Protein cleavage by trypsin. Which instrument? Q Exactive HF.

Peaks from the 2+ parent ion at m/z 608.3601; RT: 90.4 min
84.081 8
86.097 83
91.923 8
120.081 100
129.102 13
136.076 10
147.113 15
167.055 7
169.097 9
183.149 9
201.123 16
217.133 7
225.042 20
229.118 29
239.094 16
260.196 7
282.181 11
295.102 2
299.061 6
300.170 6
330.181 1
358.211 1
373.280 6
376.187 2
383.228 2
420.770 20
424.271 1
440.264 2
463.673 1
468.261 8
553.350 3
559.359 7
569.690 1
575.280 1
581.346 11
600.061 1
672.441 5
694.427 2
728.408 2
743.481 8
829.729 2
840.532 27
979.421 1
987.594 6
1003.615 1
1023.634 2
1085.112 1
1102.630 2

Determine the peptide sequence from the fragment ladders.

The precursor ion at m/z 608.3601 carries charge 2+, so its neutral mass is 1214.706 Da.

For the y series, read from the C-terminus and start from water plus a proton (19.018):
y1 147.113: +128.095 = K
y2 260.196: +113.083 = L/I
y3 373.280: +113.084 = L/I
y4 559.359: +186.079 = W
y5 672.441: +113.082 = L/I
y6 743.481: +71.040 = A
y7 840.532: +97.051 = P
y8 987.594: +147.062 = F
y9 1102.630: +115.036 = D
Whole peptide (MH+) minus the last y ion: 113.08 = L/I

b ladder (N-terminus first), start = proton (1.007):
b2 229.118: +228.111 = a mass that would fit D + L/I, or E + V, or M + P
b3 376.187: +147.069 = F

The matching sequence is LDFPALWLLK, which has a calculated mass of 1214.706 Da. Caveat: nothing in these steps tells L from I.

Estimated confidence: confident
Annotation:
84.08	Imm-K-NH3
86.10	Imm-L/I
120.08	Imm-F
129.10	y1-H2O+
147.11	y1+
169.10	int PA
201.12	a2+
229.12	b2+
260.20	y2+
282.18	int PAL
300.17	int LW
373.28	y3+
376.19	b3+
420.77	y7++
468.26	int PALW
559.36	y4+
581.35	int PALWL
672.44	y5+
694.43	int PALWLL
743.48	y6+
840.53	y7+
987.59	y8+
1102.63	y9+